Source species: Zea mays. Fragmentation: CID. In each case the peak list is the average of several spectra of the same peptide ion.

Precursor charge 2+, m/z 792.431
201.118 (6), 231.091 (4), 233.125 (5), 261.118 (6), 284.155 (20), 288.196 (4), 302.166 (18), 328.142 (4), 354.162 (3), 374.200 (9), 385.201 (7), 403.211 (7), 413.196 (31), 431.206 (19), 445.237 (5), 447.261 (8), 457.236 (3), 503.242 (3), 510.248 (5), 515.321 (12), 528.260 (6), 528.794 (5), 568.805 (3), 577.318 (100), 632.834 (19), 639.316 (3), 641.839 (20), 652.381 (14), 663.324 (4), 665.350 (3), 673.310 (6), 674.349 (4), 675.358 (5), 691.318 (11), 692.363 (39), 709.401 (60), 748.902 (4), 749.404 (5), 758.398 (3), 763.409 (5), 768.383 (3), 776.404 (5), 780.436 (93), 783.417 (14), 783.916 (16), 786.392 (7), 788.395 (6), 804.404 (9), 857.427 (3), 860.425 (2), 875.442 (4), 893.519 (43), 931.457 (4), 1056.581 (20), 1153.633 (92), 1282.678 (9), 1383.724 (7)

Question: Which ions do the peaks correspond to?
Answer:
- y2, 288.196
- y4, 515.321
- y5, 652.381
- y6, 709.401
- y7, 780.436
- y8, 893.519
- y8^2, 447.261
- y9, 1056.581
- y9^2, 528.794
- y10, 1153.633
- y10^2, 577.318
- y11, 1282.678
- y11^2, 641.839
- y12, 1383.724
- y12^2, 692.363
- y13^2, 748.902
- b2, 201.118
- b3, 302.166
- b4, 431.206
- b5, 528.260
- b6, 691.318
- b7, 804.404
- b8, 875.442
- y7-NH3, 763.409
- y10-NH3^2, 568.805
- y11-H2O^2, 632.834
- b3-H2O, 284.155
- b4-H2O, 413.196
- b5-H2O, 510.248
- b6-H2O, 673.310
- b7-H2O, 786.392
- b8-H2O, 857.427
- a4, 403.211
- a6, 663.324
- a7, 776.404
- parent-H2O^2, 783.417
- parent-NH3^2, 783.916
- TE internal, 231.091
- PY-CO internal, 233.125
- PY internal, 261.118
- TEP internal, 328.142
- PYI internal, 374.200
- PYIA internal, 445.237
- EPYI internal, 503.242
- PYIAGH internal, 639.316
- y13^2+i, 749.404

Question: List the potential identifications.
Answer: SLTEPYIAGHNILR
How sure: 99%
Not ruled out: none